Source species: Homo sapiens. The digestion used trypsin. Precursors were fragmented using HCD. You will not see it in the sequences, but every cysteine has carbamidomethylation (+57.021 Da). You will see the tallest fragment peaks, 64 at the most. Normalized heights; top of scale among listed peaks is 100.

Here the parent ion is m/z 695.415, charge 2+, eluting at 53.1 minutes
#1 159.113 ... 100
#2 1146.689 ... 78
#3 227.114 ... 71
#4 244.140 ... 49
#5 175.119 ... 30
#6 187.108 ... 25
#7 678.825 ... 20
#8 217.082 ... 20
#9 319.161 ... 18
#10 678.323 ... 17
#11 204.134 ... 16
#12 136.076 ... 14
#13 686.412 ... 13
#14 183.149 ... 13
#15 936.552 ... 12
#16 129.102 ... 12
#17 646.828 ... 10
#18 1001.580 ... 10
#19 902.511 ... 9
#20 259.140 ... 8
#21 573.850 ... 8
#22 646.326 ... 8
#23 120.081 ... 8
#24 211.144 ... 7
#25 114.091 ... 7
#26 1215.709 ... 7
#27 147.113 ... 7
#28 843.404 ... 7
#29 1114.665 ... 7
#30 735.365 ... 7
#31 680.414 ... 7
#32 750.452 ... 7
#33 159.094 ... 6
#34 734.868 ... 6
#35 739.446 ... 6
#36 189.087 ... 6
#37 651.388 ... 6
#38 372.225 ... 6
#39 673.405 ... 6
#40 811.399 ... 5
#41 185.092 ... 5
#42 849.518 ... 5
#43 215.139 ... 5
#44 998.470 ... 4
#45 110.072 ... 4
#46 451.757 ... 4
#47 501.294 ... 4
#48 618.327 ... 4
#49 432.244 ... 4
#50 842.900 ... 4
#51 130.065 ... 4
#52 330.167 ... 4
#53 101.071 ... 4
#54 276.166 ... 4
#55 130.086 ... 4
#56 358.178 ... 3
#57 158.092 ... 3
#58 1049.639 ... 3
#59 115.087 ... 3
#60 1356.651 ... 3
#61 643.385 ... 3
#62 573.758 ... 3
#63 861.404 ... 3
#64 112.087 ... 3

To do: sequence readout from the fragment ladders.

At charge 2+, a precursor m/z of 695.415 gives a neutral mass of 1388.815 Da.

From a start of water plus a proton (19.018), the y ions read from the C-terminal end:
y1 175.119: +156.101 = R
y2 276.166: +101.047 = T
y? 651.388: +375.222 = a gap of unknown composition
y? 750.452: +99.064 = V
y? 849.518: +99.066 = V
y? 936.552: +87.034 = S
y? 1049.639: +113.087 = L/I
y? 1146.689: +97.050 = P
Beyond the last y ion, up to the whole peptide (MH+): 243.13 = possibly D + K, or R + S

b ions: N-terminus first, starting mass one proton (1.007):
b2 244.140: +243.133 = possibly D + K, or R + S
b? 739.446: +495.306 = a gap of unknown composition
b? 902.511: +163.065 = Y
b? 1001.580: +99.069 = V
b? 1114.665: +113.085 = L/I
b? 1215.709: +101.044 = T
Final b -> MH+ less water: 156.10 = R

So far the sequence reads [243.133 Da]PLSVVYVLTR, with masses in place of the unread parts. Leu and Ile weigh the same, so both are written L.

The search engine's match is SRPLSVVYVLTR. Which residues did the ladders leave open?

243.133 Da is SR, whose residues add up to 243.133.
The whole peptide comes to 1388.814 Da, against 1388.815 measured.

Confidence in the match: 99%
Peak annotations: 112.087 (immonium R-17); 136.076 (immonium Y); 158.092 (y1-17); 159.113 (internal SV-28); 175.119 (y1); 183.149 (internal PL-28); 187.108 (internal SV); 211.144 (internal PL); 215.139 (internal LT); 227.114 (b2-17); 244.140 (b2); 259.140 (y2-17); 276.166 (y2); 372.225 (y3-17); 451.757 (b8(2+)); 501.294 (b9(2+)); 573.850 (y10(2+)); 643.385 (y11-17(2+)); 651.388 (y5); 686.412 (precursor-18(2+)); 739.446 (b7); 750.452 (y6); 849.518 (y7); 902.511 (b8); 936.552 (y8); 1001.580 (b9); 1049.639 (y9); 1114.665 (b10); 1146.689 (y10); 1215.709 (b11)